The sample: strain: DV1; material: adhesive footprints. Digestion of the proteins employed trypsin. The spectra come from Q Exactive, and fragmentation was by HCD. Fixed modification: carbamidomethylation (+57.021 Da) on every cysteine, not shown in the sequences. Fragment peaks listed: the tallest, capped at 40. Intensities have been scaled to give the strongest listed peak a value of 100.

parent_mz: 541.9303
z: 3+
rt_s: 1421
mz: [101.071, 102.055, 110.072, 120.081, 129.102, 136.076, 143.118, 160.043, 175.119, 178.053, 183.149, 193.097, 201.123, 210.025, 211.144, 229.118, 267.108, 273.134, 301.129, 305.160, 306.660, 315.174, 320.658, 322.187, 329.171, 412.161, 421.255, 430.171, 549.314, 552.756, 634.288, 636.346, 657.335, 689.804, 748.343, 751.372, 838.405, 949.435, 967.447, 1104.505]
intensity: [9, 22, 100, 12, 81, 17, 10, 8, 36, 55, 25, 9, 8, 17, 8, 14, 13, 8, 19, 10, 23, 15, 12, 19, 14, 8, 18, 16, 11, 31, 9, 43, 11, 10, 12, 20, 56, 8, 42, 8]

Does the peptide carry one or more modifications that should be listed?
None.

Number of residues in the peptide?
Length: 13 residues.

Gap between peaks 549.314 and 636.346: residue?
That is a gap of 87.032, so it matches serine (S) (residue mass 87.032).

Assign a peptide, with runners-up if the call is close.
#1 KVEYHESDSQVFR, probability 99%

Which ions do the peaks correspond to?
101.071 → imm(Q)
102.055 → imm(E)
110.072 → imm(H)
120.081 → imm(F)
136.076 → imm(Y)
175.119 → y(1)
201.123 → internal VE-CO
211.144 → b(2)-NH3
229.118 → internal VE
267.108 → internal HE
273.134 → internal YH-CO
301.129 → internal YH
305.160 → y(2)-NH3
320.658 → b(5)-NH3++
322.187 → y(2)
329.171 → b(5)++
412.161 → internal EYH-H2O
421.255 → y(3)
430.171 → internal EYH
549.314 → y(4)
552.756 → y(9)++
634.288 → y(10)++
636.346 → y(5)
657.335 → b(5)
689.804 → y(11)-H2O++
748.343 → y(12)++
751.372 → y(6)
838.405 → y(7)
949.435 → y(8)-H2O
967.447 → y(8)
1104.505 → y(9)

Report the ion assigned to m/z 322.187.
For m/z 322.187, the assignment is y(2): the last 2 residues (FR), charge 1+.

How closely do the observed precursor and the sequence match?
The error is +0.1 ppm, given a calculated m/z of 541.9302.

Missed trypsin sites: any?
1 missed, following K1.